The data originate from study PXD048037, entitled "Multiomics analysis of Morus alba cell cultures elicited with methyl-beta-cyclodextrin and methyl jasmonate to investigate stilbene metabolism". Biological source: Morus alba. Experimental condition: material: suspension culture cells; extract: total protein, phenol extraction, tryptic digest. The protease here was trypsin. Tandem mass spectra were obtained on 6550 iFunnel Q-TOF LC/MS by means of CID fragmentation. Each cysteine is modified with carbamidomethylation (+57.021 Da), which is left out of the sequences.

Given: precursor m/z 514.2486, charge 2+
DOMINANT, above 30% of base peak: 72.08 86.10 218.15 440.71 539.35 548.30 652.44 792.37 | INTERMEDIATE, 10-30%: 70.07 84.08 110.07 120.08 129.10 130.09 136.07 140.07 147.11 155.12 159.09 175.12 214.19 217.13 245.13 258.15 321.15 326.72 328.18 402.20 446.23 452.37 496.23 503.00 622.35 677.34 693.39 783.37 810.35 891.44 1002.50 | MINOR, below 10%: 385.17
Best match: FPWTYDAK
Estimated confidence: very strong
Formula: C51H66N10O13
Precursor error: +1.5 ppm
Intensity explained: 37%
Cleavages seen: 5 of 7
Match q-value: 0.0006
Order taken from the database: W3-T4, Y5-D6
Peaks accounted for: immonium P at 70.07; immonium K-NH3 at 84.08; immonium F at 120.08; y1-H2O at 129.10; y1-NH3 at 130.09; immonium Y at 136.07; y1 at 147.11; immonium W at 159.09; a2 at 217.13; y2 at 218.15; b2 at 245.13; y7(2+) at 440.71; y4 at 496.23; y6 at 783.37; b6 at 810.35
Probably co-isolated: KLPSILVDESSVQK/3 at m/z 514.96, with b5 at 539.35; y5 at 548.30; b6 at 652.44; y6 at 677.34; y7 at 792.37; y8 at 891.44